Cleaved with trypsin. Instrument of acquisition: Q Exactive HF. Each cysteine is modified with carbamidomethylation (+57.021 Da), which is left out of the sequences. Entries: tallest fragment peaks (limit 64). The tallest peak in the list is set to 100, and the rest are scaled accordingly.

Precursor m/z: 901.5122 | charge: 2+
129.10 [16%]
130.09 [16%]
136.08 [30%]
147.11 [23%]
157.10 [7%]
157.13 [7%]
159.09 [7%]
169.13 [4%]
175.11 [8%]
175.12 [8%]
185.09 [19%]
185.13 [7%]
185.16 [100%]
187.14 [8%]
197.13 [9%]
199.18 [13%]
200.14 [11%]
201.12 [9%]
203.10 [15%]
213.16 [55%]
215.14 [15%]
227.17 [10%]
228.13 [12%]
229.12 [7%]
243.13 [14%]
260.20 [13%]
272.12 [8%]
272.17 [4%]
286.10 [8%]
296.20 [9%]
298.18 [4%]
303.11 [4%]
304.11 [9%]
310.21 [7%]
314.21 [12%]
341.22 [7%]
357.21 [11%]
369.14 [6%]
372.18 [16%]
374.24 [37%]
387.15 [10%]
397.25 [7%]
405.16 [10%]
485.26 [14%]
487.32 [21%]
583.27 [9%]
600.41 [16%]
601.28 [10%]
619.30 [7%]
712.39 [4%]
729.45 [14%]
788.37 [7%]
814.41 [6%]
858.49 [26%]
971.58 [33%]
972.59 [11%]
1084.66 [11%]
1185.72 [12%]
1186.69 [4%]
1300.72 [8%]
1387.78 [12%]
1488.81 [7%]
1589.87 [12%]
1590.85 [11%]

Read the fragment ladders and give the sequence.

Precursor: m/z 901.5122; charge: 2+; neutral mass: 1801.010 Da.

In the y series, reading runs from the C-terminus and begins at water plus a proton (19.018):
y1 147.11: +128.09 = K
y2 260.20: +113.09 = L/I
y3 374.24: +114.04 = N
y4 487.32: +113.08 = L/I
y5 600.41: +113.09 = L/I
y6 729.45: +129.04 = E
y7 858.49: +129.04 = E
y8 971.58: +113.09 = L/I
y9 1084.66: +113.08 = L/I
y11 1300.72: +216.06 = a gap that could be D + T, or E + S
y13 1488.81: +188.09 = a gap that could be S + T
y14 1589.87: +101.06 = T
Step from the last y ion to MH+: 212.15 = a gap that could be L/I + V

The b ions, taken from the N-terminus, build up from a proton (1.007):
b2 213.16: +212.15 = a gap that could be L/I + V
b3 314.21: +101.05 = T

From these steps alone: [212.15]T[188.09][216.06]LLEELLNLK. Leu and Ile weigh the same, so both are written L.

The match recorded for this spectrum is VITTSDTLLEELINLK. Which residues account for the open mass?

- VI: calculated 212.152, observed 212.15
- TS: calculated 188.080, observed 188.09
- DT: calculated 216.075, observed 216.06
Its calculated mass is 1801.008 Da, and the precursor gives 1801.010.

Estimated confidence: almost certain, 99%
Marked peaks: a2 185.16 | b2 213.16 | y3 374.24 | y8 971.58 | y7 858.49 | y1 147.11 | y4 487.32 | TT-H2O internal 185.09 | y5 600.41 | y1-NH3 130.09 | y1-H2O 129.10 | LEE internal 372.18 | TT internal 203.10 | IT internal 215.14 | LE internal 243.13 | y6 729.45 | LLEE internal 485.26 | y2 260.20 | LL-CO internal 199.18 | b3 314.21 | IN internal 228.13 | y14 1589.87 | y12 1387.78 | IN-CO internal 200.14 | y3-NH3 357.21 | y9 1084.66 | TTSD internal 405.16 | LL internal 227.17 | TSD internal 304.11 | IT-H2O internal 197.13 | b3-H2O 296.20 | IT-CO internal 187.14 | TSD-H2O internal 286.10 | y11 1300.72 | TT-CO internal 175.11 | LIN internal 341.22 | y13 1488.81 | b4-H2O 397.25